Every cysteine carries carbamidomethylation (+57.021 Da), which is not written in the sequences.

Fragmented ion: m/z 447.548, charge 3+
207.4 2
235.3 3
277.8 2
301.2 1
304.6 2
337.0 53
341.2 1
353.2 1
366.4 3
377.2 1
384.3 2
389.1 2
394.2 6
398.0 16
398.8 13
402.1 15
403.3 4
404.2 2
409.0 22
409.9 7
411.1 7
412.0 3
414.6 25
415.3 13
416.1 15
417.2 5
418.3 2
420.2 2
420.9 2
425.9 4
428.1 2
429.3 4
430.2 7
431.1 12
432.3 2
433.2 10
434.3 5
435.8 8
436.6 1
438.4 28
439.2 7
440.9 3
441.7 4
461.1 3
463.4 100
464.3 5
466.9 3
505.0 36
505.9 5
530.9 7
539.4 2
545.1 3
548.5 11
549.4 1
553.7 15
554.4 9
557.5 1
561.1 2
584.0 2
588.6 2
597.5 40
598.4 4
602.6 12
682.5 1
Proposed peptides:
  FST(+79.97)PPGEKLER | 98%
Modified residues: phosphorylation on T3
Formula: C56H90N15O21P
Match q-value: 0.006
Stretches of unproven order: P5-R11
Explained peaks:
m/z 398.0: b3-H2O
m/z 414.6: y7²⁺
m/z 416.1: b3
m/z 463.4: y8²⁺
m/z 505.0: y9-H3PO4²⁺
m/z 548.5: y10-H3PO4²⁺
m/z 553.7: y9²⁺
m/z 597.5: y10²⁺

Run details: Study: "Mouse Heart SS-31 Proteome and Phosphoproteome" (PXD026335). Taxon: Mus musculus. Hearts ground in liquid nitrogen, lysed in 8 M urea, reduced, alkylated and trypsin-digested, then desalted on tC18. Phosphopeptides enriched by Fe-IMAC; nanoLC C18 90 min gradient on an Orbitrap Velos, top-20 CID data-dependent acquisition. Conditions of this sample: material: heart; extract: phosphopeptide enrichment (Fe-IMAC); method: LTQ Orbitrap Velos, CID ion trap MS/MS. The enzyme used for digestion was trypsin. How were the ions fragmented? By CID. The fragment scans are low resolution (about ±0.5 m/z).